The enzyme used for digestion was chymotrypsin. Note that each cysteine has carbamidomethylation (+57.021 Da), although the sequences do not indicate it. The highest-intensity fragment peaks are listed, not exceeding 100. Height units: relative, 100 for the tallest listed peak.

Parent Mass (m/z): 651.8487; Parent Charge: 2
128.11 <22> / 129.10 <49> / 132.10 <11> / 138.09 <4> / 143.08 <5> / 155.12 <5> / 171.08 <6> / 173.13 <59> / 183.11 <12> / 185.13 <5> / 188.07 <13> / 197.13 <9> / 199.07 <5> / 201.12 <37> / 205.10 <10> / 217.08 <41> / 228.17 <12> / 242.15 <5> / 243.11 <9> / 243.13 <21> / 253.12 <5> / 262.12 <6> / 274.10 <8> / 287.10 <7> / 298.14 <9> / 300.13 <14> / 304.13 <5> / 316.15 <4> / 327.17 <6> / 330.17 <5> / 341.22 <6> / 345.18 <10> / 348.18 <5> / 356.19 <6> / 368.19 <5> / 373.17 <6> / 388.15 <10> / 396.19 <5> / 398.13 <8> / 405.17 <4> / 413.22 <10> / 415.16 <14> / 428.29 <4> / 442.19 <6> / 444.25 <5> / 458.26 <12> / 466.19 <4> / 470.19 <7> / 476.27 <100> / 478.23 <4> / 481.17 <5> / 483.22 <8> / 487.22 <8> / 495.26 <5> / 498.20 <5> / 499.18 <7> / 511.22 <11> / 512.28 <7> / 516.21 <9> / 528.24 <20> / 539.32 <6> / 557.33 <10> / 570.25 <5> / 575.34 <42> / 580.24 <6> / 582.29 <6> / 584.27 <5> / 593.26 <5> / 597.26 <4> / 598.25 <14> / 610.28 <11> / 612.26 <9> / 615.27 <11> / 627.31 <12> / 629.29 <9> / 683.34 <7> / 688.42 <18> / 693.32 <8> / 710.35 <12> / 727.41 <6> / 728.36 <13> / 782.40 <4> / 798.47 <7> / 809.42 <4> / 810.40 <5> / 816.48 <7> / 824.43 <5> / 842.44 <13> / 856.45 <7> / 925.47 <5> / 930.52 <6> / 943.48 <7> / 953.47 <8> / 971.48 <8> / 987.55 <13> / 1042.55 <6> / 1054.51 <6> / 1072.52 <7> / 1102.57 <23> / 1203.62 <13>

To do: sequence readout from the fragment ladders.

For precursor m/z 651.8487 and charge 2+: neutral mass 1301.683 Da.

The y-ion series, read from the C-terminus, with a start of 19.018 (water plus a proton):
y1 132.10: +113.08 = L/I
y3 348.18: +216.08 = tentatively D + T, or E + S, order unknown
y4 476.27: +128.09 = K
y5 575.34: +99.07 = V
y6 688.42: +113.08 = L/I
y7 816.48: +128.06 = Q
y8 930.52: +114.04 = N
y9 987.55: +57.03 = G
y10 1102.57: +115.02 = D
y11 1203.62: +101.05 = T
From the last y ion up to MH+: 99.07 = V

b ladder as read from the N-terminus, with a proton (1.007) as the base:
b2 201.12: +200.11 = tentatively L/I + S, or T + V, order unknown
b3 316.15: +115.03 = D
b4 373.17: +57.02 = G
b5 487.22: +114.05 = N
b6 615.27: +128.05 = Q
b7 728.36: +113.09 = L/I
b 1042.55: +314.19 = tentatively K + W, order unknown
Whole peptide (MH+, less water) minus the last b ion: 242.13 = tentatively E + L/I, or K + N, order unknown

The complement of y 348.18 lies 87.03 from b 1042.55: S
The complement of y 132.10 lies 129.05 from b 1042.55: E

The peptide that matches is VTDGNQLVKSEL, with a calculated mass of 1301.683 Da. Caveat: nothing in these steps tells L from I.

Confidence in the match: 99%
Assigned peaks: 476.27 y4; 173.13 a2; 575.34 y5; 217.08 internal TD; 201.12 b2; 1102.57 y10; 243.13 y2-H2O; 688.42 y6; 598.25 b6-NH3; 415.16 internal DGNQ; 300.13 internal GNQ; 728.36 b7; 987.55 y9; 1203.62 y11; 458.26 y4-H2O; 228.17 internal VK; 710.35 b7-H2O; 183.11 b2-H2O; 132.10 y1; 615.27 b6; 557.33 y5-H2O; 413.22 internal GNQL; 388.15 internal TDGN; 345.18 a4; 298.14 b3-H2O; 243.11 internal NQ; 274.10 internal TDG; 487.22 b5; 816.48 y7; 798.47 y7-H2O; 287.10 internal DGN; 470.19 b5-NH3; 373.17 b4; 356.19 internal NQL; 1042.55 b10; 341.22 internal QLV; 930.52 y8; 348.18 y3; 242.15 internal QL; 810.40 b8-NH3; 330.17 y3-H2O; 444.25 internal VKSE; 199.07 internal TD-H2O; 809.42 b8-H2O; 428.29 internal LVKS; 316.15 b3; 597.26 b6-H2O